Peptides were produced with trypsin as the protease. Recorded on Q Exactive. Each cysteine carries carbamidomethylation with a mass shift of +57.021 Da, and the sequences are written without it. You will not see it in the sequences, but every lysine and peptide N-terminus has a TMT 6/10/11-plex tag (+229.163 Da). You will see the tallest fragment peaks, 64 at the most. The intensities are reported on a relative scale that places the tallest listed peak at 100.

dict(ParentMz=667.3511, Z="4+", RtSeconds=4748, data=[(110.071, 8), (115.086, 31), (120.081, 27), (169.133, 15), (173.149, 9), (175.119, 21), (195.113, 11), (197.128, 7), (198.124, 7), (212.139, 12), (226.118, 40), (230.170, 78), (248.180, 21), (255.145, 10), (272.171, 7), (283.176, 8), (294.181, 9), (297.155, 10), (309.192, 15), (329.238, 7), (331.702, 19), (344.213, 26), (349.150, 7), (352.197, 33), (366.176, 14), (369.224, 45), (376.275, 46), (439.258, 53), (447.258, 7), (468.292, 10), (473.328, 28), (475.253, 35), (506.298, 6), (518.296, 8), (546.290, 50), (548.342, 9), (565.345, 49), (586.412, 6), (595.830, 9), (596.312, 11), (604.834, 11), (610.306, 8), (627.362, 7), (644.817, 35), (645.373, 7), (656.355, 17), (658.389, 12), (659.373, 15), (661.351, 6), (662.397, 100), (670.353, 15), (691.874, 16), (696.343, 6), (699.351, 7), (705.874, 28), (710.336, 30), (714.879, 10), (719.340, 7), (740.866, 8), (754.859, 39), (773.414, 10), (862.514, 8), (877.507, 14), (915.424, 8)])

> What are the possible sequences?
VERPPS[Phospho]PFSMAPQASLPPVPPR
Assignment confidence: 99%
Competing matches: nothing close

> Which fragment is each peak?
120.081 (imm F) | 169.133 (int(PV-CO)) | 175.119 (y1) | 195.113 (int(PP)) | 197.128 (int(PV)) | 198.124 (int(PQ-CO)) | 226.118 (int(PQ)) | 230.170 (tag ion) | 255.145 (y2-NH3) | 272.171 (y2) | 283.176 (y5 2+) | 294.181 (int(PPV)) | 297.155 (int(APQ)) | 329.238 (b1) | 331.702 (y6 2+) | 352.197 (y3-NH3) | 369.224 (y3) | 439.258 (b6-H3PO4 2+) | 468.292 (y4) | 565.345 (y5) | 604.834 (b9-H3PO4 2+) | 610.306 (b8 2+) | 644.817 (b9-H2O 2+) | 645.373 (y6-NH3) | 662.397 (y6) | 670.353 (b10-H3PO4 2+) | 705.874 (b11-H3PO4 2+) | 710.336 (b10-H2O 2+) | 719.340 (b10 2+) | 754.859 (b11 2+) | 862.514 (y8) | 877.507 (b6-H3PO4)

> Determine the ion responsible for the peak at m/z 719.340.
The peak at m/z 719.340 is assigned to b10 2+, which represents the first 10 residues (VERPPSPFSM), charge 2+.

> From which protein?
E3 ubiquitin-protein ligase CBL (CBL, P22681), residues 478 to 499.

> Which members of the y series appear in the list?
y1, y2, y3, y4, y5, y6 and y8.

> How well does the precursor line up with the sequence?
Since the calculated m/z is 667.3486, the error works out to +3.7 ppm.